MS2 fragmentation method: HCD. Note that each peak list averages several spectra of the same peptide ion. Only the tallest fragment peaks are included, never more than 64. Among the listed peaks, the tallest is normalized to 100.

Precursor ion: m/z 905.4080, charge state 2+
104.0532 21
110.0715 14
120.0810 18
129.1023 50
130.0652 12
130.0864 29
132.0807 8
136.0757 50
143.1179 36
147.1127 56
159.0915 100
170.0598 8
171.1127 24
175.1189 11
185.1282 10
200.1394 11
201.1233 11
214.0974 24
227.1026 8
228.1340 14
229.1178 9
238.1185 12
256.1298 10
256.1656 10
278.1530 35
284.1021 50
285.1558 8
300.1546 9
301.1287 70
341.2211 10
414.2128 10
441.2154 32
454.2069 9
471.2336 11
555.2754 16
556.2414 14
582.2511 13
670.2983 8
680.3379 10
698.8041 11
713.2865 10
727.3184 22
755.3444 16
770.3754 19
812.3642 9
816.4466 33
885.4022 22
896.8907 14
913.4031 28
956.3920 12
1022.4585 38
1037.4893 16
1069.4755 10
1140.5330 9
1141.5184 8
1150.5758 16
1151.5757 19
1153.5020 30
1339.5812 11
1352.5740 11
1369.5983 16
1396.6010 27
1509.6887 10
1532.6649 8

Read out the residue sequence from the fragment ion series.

Charge 2+ and m/z 905.4080 put the neutral mass of the precursor at 1808.801 Da.

Starting from water plus a proton (19.018), the y series reads from the C-terminus:
y1 147.1127: +128.0949 = K
y2 278.1530: +131.0403 = M
y3 441.2154: +163.0624 = Y
y4 556.2414: +115.0260 = D
y6 770.3754: +214.1340 = possibly L/I + T (order not shown)
y7 885.4022: +115.0268 = D
y8 1022.4585: +137.0563 = H
y9 1153.5020: +131.0435 = M
y10 1339.5812: +186.0792 = W
y11 1396.6010: +57.0198 = G
y12 1509.6887: +113.0877 = L/I
How far from the last y ion to MH+? 300.12 = possibly H + Y, or N + W (order not shown)

Stepping through the b ions from the N-terminus, beginning from a proton (1.007):
b2 301.1287: +300.1214 = possibly H + Y, or N + W (order not shown)
b3 414.2128: +113.0841 = L/I
b4 471.2336: +57.0208 = G
b? 1369.5983: +898.3647 = a stretch of undetermined residues
b? 1532.6649: +163.0666 = Y
Remainder from the last b ion to MH+ minus water: 259.13 = possibly K + M (order not shown)

Result: [300.1214]LGWMHD[214.1340]DYMK, incomplete where a mass is shown. Read L as L or I.

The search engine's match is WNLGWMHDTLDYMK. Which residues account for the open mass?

300.1214 = WN (calculated 300.122)
214.1340 = TL (calculated 214.132)
Peptide mass: 1808.801 Da (calculated).

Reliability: 0.99
Explained peaks: 104.05 imm. M, 110.07 imm. H, 129.10 y(1)-H2O, 130.09 y(1)-NH3, 136.08 imm. Y, 143.12 int. LG-CO, 147.11 y(1), 159.09 imm. W, 171.11 int. LG, 200.14 int. NL-CO, 201.12 int. LD-CO, 228.13 int. NL, 229.12 int. LD, 278.15 y(2), 284.10 b(2)-NH3, 285.16 int. NLG, 301.13 b(2), 414.21 b(3), 441.22 y(3), 454.21 b(4)-NH3, 471.23 b(4), 556.24 y(4), 670.30 y(10)++, 698.80 y(11)++, 755.34 y(12)++, 770.38 y(6), 812.36 y(13)++, 885.40 y(7), 896.89 precursor-NH3++, 1022.46 y(8), 1153.50 y(9), 1339.58 y(10), 1352.57 b(11)-NH3, 1369.60 b(11), 1396.60 y(11), 1509.69 y(12), 1532.66 b(12)